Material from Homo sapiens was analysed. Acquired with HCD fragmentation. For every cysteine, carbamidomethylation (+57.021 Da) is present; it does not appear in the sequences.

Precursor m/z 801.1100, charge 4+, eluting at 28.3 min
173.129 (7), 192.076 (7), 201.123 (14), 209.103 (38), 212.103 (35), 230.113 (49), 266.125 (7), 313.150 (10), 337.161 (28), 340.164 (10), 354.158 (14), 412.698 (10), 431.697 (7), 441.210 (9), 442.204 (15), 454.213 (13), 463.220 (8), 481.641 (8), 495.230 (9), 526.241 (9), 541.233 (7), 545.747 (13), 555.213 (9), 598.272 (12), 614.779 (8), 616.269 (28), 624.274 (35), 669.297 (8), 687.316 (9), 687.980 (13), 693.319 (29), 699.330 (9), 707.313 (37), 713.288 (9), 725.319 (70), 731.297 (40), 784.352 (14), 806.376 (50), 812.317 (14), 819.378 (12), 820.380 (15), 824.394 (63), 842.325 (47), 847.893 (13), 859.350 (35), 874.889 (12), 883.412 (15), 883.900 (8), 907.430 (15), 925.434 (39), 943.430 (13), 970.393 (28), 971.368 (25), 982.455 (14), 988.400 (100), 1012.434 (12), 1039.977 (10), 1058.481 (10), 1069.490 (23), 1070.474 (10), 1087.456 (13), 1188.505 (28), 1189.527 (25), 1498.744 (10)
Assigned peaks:
* 173.13 = int(TV-CO)
* 201.12 = int(TV)
* 209.10 = b2
* 212.10 = int(QT-H2O)
* 230.11 = int(QT)
* 266.13 = int(HQ)
* 337.16 = b3
* 354.16 = b7-H2O²⁺
* 412.70 = b8²⁺
* 442.20 = y4
* 454.21 = b9-H2O²⁺
* 463.22 = b9²⁺
* 495.23 = b5
* 526.24 = b11-H2O²⁺
* 616.27 = y6
* 624.27 = b6
* 707.31 = b7-H2O
* 713.29 = y7-H2O
* 725.32 = b7
* 731.30 = y7
* 784.35 = b16-H2O²⁺
* 806.38 = b8-H2O
* 824.39 = b8
* 842.33 = y8-NH3
* 859.35 = y8
* 883.90 = b19-H2O²⁺
* 907.43 = b9-H2O
* 925.43 = b9
* 943.43 = b20²⁺
* 970.39 = y9-H2O
* 971.37 = y9-NH3
* 982.46 = b10
* 988.40 = y9
* 1069.49 = b11
* 1087.46 = y10
* 1188.51 = y11
* 1189.53 = y24²⁺
Peptide call: AHQTGETVTGSGTQ(deam)TQAGATQTVEQDSSHQTG
Probability: 0.45
Could also be: AHQTGETVTGSGTQTQ(deam)AGATQTVEQDSSHQTG (confidence 0.40); AHQTGETVTGSGTQTQAGATQTVEQDSSHQTG with an M+1 precursor (confidence 0.10)
Observed mass: 3200.411 Da